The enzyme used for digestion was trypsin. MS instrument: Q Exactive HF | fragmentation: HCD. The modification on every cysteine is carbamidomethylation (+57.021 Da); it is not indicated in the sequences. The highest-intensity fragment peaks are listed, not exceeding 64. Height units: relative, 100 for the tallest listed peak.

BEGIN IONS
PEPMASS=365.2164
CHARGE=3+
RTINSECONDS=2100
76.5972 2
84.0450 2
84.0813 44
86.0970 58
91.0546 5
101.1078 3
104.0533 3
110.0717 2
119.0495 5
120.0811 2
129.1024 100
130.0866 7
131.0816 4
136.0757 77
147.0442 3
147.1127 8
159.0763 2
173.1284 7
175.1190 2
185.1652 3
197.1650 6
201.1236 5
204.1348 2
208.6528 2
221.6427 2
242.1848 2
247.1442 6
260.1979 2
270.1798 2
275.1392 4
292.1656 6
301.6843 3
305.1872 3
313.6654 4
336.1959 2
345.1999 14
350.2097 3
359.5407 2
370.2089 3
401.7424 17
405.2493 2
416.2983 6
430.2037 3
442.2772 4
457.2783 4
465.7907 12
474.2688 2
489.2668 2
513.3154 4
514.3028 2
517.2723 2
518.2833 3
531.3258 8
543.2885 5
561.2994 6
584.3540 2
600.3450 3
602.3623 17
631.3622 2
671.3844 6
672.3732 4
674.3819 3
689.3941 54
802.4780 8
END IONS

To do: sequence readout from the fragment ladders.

In neutral form, the 3+ precursor at m/z 365.2164 has a mass of 1092.627 Da.

Take water plus a proton (19.018) as the start and read the y series from the C-terminus:
y1 147.1127: +128.0949 = K
y2 260.1979: +113.0852 = L/I
y3 416.2983: +156.1004 = R
y4 531.3258: +115.0275 = D
y5 602.3623: +71.0365 = A
y6 689.3941: +87.0318 = S
y7 802.4780: +113.0839 = L/I
MH+ minus the last y ion: 291.16 = possibly K + Y (order not shown)

Series: b; read from: N-terminus; start: a proton (1.007):
b2 292.1656: +291.1583 = possibly K + Y (order not shown)
b3 405.2493: +113.0837 = L/I

These singly charged ions give only part of the sequence: (291.1583 Da)LSADRLK. L is written for L/I.

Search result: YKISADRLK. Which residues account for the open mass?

- YK: calculated 291.158, observed 291.1583
Calculated mass 1092.629 Da; observed 1092.627 Da.

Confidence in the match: 99%
Peak annotations:
147.11: y1 +K
260.20: y2 +L
416.30: y3 +R
208.65: y3^2+
531.33: y4 +D
602.36: y5 +A
301.68: y5^2+
689.39: y6 +S
345.20: y6^2+
802.48: y7 +I
401.74: y7^2+
465.79: y8^2+ +K
292.17: b2 +YK
405.25: b3 +I
474.27: b8^2+
129.10: y1-H2O
130.09: y1-NH3
242.18: y2-H2O
513.32: y4-H2O
514.30: y4-NH3
584.35: y5-H2O
671.38: y6-H2O
672.37: y6-NH3
336.20: y6-H2O^2+
457.28: y8-NH3^2+
275.14: b2-NH3
359.54: precursor-NH3^3+
131.08: internal SA-CO
159.08: internal SA
173.13: internal IS-CO
201.12: internal IS
430.20: internal SADR
84.08: immonium K-NH3
86.10: immonium L/I
101.11: immonium K
136.08: immonium Y